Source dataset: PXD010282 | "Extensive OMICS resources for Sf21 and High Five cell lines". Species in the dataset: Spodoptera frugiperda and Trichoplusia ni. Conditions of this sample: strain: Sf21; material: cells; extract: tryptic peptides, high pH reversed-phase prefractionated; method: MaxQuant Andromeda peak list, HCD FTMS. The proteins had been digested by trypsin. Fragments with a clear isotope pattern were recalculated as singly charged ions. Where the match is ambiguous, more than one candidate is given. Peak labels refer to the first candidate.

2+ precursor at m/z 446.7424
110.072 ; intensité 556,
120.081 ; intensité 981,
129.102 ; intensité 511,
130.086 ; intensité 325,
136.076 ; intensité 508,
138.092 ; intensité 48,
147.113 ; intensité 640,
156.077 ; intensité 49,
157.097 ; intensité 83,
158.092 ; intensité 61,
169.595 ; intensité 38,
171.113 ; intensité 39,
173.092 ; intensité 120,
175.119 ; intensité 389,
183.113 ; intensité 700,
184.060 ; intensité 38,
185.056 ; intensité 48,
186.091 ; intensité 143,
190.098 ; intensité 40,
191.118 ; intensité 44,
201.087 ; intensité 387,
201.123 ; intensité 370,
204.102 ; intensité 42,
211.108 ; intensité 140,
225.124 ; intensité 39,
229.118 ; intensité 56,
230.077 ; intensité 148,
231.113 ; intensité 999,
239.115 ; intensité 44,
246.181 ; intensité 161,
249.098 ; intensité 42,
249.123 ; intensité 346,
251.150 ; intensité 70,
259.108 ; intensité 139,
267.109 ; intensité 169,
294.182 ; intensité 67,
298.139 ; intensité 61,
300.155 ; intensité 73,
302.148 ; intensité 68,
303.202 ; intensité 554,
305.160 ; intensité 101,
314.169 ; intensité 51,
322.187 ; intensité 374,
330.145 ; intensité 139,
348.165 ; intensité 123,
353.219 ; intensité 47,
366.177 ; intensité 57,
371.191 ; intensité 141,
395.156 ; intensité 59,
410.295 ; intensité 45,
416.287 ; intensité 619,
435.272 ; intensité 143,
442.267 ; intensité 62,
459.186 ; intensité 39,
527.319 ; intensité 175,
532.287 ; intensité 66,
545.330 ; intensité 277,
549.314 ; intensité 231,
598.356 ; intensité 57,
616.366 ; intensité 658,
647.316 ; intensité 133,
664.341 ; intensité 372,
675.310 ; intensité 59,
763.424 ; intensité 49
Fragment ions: 147.113 y1 +K | 246.181 y2 +V | 303.202 y3 +G | 416.287 y4 +L | 545.330 y5 +E | 616.366 y6 +A | 129.102 y1-H2O | 130.086 y1-NH3 | 527.319 y5-H2O | 598.356 y6-H2O | 259.108 b2-H2O | 330.145 b3-H2O | 459.186 b4-H2O | 249.123 a2 | 300.155 internal ELG | 314.169 internal AEL | 371.191 internal AELG | 120.081 immonium F
Candidate peptides:
* EFAELGVK 0.99
Modifications: none; Calculated monoisotopic mass: 891.4702 Da; Precursor error: +0.1 ppm; Bond coverage: 6 of 7; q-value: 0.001; Precursor neutral mass: 891.470 Da; Residues whose order the peaks leave open: E1-F2